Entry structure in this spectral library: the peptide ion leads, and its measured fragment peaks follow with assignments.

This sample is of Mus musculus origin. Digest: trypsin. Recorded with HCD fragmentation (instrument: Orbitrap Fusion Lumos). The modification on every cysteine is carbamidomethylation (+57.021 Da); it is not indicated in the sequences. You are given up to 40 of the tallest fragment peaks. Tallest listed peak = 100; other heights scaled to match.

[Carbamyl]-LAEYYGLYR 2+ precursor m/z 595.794
> 129.1019 → 16 a1
> 157.0970 → 18 b1
> 157.1332 → 13
> 175.1190 → 13 y1
> 178.2531 → 29
> 178.2731 → 44
> 185.1281 → 23
> 200.1377 → 12 a2
> 218.0596 → 16
> 228.1343 → 100 b2
> 243.1328 → 15
> 262.1502 → 13
> 284.1237 → 19
> 299.0623 → 12
> 327.2024 → 61
> 338.1835 → 12 y2
> 349.1847 → 27
> 355.0678 → 19
> 356.0717 → 24
> 357.0689 → 26
> 357.1780 → 27 b3
> 374.1704 → 24
> 396.1502 → 21
> 398.1643 → 12
> 398.2408 → 53
> 462.2657 → 50
> 508.2894 → 17 y4
> 511.3262 → 18
> 515.7780 → 11
> 561.3373 → 36
> 648.3674 → 82
> 671.3496 → 16 y5
> 747.4431 → 31
> 787.4905 → 12
> 834.4179 → 25 y6
> 862.4677 → 56
> 933.5050 → 12
> 963.4486 → 22 y7
> 1030.5555 → 54
> 1034.4938 → 23 y8
Confidence: 0.85

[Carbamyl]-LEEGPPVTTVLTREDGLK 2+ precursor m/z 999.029
> 129.1026 → 19 a1
> 136.0749 → 9
> 147.1131 → 16 y1
> 157.0973 → 19 b1
> 178.2672 → 22
> 243.1322 → 11
> 266.1857 → 11
> 286.1390 → 21 b2
> 294.1795 → 13 int PPV
> 313.1507 → 12
> 316.1143 → 15 int EEG
> 317.2182 → 30 y3
> 335.1331 → 8
> 395.2253 → 8
> 415.1808 → 14 b3
> 432.2443 → 9 y4
> 472.2020 → 13 b4
> 714.9023 → 10 y13^2
> 754.4272 → 12 y14-H2O^2
> 763.4326 → 100 y14^2
> 791.9448 → 57 y15^2
> 818.4389 → 13 y7
> 847.4608 → 9 y16-H2O^2
> 856.4665 → 21 y16^2
> 912.4800 → 11 y17-NH3^2
> 920.9907 → 23 y17^2
> 931.5221 → 24 y8
> 935.4637 → 8
> 968.5119 → 7
> 977.5269 → 71
> 990.5201 → 63 precursor-NH3^2
> 1030.5831 → 13 y9
> 1131.6360 → 30 y10
> 1232.6829 → 56 y11
> 1331.7471 → 9 y12
> 1428.8086 → 43 y13
> 1525.8544 → 31 y14
> 1582.8746 → 18 y15
> 1664.8204 → 7
> 1680.8568 → 10 b15
Confidence: 0.85